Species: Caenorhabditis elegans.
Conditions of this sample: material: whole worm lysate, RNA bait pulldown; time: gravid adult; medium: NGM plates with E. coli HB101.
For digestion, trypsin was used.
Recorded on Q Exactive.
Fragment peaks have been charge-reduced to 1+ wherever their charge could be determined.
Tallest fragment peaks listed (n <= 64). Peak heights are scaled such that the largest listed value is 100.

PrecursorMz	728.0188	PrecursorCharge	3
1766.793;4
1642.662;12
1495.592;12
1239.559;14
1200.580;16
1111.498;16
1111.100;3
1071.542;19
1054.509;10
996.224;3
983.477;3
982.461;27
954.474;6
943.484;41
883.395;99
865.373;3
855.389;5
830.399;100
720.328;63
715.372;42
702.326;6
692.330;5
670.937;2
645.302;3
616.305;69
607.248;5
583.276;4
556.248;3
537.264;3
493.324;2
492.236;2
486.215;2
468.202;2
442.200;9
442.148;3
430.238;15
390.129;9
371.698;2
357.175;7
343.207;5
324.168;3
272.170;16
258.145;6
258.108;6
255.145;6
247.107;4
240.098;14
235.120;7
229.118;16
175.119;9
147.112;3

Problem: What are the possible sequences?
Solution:
- HPDADALYVEQIDVGESAPR, 0.99

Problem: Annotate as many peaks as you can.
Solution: 175.119 y1, 229.118 int VE, 235.120 b2, 240.098 int EQ-18, 255.145 y2-17, 258.108 int EQ, 272.170 y2, 343.207 y3, 357.175 int VEQ, 430.238 y4, 442.200 b8^2+, 486.215 int EQID, 556.248 b10^2+, 607.248 b6, 616.305 y6, 702.326 b7-18, 715.372 y7, 720.328 b7, 830.399 y8, 865.373 b8-18, 883.395 b8, 943.484 y9, 982.461 b9, 1054.509 y10-17, 1071.542 y10, 1111.498 b10, 1200.580 y11, 1239.559 b11

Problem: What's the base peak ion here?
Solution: The m/z 830.399 peak is y8, meaning the last 8 residues (DVGESAPR), charge 1+.

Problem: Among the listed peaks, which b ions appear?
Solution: b2, b6, b7, b8, b9, b10 and b11.

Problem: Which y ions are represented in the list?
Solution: y1, y2, y3, y4, y6, y7, y8, y9, y10 and y11.